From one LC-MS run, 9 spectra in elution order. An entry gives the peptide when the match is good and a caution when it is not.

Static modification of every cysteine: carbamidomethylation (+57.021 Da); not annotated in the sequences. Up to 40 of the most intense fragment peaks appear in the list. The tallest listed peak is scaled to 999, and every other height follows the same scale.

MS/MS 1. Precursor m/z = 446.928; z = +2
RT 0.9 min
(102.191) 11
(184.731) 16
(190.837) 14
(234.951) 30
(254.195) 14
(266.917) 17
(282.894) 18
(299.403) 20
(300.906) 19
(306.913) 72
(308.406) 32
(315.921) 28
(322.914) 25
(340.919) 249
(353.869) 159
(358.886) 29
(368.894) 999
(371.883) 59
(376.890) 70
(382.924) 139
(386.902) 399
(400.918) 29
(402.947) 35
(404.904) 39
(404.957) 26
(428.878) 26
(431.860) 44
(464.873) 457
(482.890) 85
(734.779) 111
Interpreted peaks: no assignments
Matches: not identified

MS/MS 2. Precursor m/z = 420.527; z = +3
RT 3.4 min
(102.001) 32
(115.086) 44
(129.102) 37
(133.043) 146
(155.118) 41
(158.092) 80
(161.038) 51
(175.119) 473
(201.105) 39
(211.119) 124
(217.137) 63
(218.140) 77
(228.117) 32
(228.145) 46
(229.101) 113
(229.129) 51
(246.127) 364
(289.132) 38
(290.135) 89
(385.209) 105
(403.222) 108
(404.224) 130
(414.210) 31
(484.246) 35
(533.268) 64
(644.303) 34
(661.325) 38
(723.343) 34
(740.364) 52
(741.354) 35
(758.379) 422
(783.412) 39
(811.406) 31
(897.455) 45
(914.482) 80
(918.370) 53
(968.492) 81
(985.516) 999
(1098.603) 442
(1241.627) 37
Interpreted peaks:
133.043: Imm-C(cam)
158.092: y(1)-NH3
175.119: y(1)
228.145: y(2)-H2O
229.129: y(2)-NH3
918.370: y(7)
Matches:
1. IEVTCNHCAR - very low
Probably co-isolated: CLARPQESAAR [z=3] - y(4) 404.224, y(5) 533.268, y(6) 661.325, y(7) 758.379, y(8) 914.482, y(9) 985.516, y(10) 1098.603

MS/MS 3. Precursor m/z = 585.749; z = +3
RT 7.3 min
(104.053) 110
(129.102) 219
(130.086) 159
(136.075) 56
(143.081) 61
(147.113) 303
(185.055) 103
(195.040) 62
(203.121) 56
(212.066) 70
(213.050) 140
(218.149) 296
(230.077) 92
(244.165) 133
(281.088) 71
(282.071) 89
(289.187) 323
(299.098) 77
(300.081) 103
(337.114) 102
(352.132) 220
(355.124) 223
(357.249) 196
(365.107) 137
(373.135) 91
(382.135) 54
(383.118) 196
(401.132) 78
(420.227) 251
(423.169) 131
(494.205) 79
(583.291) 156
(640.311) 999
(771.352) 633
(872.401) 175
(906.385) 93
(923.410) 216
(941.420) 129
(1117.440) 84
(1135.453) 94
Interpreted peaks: no assignments
Matches: none found

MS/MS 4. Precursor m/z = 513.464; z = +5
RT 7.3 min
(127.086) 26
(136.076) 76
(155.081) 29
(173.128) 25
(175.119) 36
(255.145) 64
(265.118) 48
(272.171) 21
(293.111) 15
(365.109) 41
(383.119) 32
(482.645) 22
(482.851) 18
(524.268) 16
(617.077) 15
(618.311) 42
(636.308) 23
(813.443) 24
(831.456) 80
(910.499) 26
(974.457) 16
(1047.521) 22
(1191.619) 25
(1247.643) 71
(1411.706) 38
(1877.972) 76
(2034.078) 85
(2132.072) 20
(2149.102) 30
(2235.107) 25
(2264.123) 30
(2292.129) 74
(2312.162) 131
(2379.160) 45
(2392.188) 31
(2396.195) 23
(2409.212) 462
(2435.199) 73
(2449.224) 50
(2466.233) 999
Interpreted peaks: no assignments
Matches: no confident match

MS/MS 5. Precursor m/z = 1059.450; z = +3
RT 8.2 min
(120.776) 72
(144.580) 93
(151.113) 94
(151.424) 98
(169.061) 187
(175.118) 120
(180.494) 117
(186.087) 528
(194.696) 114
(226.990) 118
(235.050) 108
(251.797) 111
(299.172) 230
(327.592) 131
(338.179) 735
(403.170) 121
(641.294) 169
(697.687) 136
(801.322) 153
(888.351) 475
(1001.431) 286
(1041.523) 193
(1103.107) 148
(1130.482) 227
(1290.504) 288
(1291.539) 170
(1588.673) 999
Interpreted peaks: no assignments
Matches: not identified

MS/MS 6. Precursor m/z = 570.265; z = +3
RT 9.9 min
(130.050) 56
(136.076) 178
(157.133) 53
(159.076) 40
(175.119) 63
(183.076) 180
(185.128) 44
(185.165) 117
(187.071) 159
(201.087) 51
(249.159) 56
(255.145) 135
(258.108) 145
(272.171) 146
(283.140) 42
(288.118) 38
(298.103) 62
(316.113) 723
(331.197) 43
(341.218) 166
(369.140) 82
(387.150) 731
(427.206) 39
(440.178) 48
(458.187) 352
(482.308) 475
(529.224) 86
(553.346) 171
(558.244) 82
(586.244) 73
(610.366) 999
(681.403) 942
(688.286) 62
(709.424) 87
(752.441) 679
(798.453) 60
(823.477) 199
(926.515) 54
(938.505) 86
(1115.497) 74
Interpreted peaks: no assignments
Matches: not identified

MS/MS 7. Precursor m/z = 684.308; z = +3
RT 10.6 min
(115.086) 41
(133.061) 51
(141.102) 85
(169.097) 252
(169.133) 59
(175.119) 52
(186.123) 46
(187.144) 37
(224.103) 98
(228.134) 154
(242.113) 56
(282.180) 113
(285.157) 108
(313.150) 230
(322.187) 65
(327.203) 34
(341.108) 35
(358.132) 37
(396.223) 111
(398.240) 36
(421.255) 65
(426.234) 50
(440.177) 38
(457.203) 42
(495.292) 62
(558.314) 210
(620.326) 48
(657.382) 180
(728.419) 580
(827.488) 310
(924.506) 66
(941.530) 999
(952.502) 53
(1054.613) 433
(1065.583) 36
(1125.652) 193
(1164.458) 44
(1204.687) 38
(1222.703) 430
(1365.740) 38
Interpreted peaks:
285.157: b(3)
1164.458: y(10)
Matches:
1. NGLTISSDVSDAMTDHEMK - low
Probably co-isolated: GSPAINVAVHVFR [z=2] - y(1) 175.119, b(3) 242.113, b(4) 313.150, y(2) 322.187, y(3) 421.255, b(5) 426.234, y(4) 558.314, y(5) 657.382, y(6) 728.419, y(7) 827.488, y(8) 941.530, y(9) 1054.613, y(10) 1125.652, y(11) 1222.703

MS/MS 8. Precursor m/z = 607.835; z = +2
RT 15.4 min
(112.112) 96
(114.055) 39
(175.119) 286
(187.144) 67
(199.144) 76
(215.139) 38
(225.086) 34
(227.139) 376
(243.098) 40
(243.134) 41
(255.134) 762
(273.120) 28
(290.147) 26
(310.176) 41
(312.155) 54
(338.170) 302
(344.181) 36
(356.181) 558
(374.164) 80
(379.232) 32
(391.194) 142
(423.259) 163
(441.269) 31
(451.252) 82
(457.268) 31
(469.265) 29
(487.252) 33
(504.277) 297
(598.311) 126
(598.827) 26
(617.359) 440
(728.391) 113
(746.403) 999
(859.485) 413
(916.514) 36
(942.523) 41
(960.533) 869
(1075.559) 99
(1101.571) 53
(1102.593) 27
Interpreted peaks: no assignments
Matches: no confident match

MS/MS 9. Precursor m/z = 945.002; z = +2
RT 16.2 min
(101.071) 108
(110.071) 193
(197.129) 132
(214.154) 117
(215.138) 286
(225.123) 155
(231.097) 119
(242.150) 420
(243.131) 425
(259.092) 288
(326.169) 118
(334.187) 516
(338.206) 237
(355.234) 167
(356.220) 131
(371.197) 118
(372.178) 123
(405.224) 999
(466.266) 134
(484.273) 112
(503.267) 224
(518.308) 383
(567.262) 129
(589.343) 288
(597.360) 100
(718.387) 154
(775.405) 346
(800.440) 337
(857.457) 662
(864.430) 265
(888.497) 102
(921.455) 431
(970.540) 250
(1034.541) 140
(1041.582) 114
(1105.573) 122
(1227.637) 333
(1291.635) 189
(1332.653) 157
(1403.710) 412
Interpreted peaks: no assignments
Matches: none found

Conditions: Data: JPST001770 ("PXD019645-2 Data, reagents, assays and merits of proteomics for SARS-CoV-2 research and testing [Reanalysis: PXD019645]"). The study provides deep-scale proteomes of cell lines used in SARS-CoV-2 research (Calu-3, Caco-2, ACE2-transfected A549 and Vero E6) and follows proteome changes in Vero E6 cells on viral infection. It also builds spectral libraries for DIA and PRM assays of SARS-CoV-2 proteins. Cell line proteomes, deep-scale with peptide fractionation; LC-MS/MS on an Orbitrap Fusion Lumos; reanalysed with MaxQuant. The proteins underwent trypsin digestion. The mass spectrometer was Orbitrap Fusion Lumos.